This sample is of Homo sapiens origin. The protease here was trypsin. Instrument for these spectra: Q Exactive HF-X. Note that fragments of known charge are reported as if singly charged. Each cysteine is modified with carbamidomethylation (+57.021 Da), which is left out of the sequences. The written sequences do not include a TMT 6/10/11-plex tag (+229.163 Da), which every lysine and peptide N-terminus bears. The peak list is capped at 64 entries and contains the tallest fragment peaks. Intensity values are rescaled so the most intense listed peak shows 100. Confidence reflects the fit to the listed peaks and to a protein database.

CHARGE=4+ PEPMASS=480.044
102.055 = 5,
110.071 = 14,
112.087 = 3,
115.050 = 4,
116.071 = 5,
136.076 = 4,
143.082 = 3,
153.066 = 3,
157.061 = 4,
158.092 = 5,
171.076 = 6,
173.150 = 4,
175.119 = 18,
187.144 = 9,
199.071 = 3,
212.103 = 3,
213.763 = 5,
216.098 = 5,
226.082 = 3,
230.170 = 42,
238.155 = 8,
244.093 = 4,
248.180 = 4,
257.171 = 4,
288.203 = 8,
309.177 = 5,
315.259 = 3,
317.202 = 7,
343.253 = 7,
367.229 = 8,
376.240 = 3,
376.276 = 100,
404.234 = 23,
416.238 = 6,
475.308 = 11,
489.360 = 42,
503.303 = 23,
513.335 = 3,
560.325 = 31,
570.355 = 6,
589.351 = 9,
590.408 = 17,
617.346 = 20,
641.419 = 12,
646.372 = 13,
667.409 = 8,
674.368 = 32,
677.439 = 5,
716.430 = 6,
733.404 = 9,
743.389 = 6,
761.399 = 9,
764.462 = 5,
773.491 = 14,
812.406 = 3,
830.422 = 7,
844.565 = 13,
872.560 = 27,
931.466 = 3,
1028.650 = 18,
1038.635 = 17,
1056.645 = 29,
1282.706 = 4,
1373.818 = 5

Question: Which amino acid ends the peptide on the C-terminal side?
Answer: Lysine (K).

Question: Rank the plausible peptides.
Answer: DAKVPSPPPGHK - 99%

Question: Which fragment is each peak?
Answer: 376.276 -> y(1); 230.170 -> cleaved tag; 1056.645 -> b(6); 872.560 -> b(4); 1028.650 -> a(6); 1038.635 -> b(6)-H2O; 773.491 -> b(3); 110.071 -> immonium H; 844.565 -> a(4); 641.419 -> internal KVPS; 667.409 -> y(4); 317.202 -> a(1); 416.238 -> b(2); 570.355 -> y(3); 764.462 -> y(5); 257.171 -> y(2)²⁺; 513.335 -> y(2); 376.240 -> y(10)⁴⁺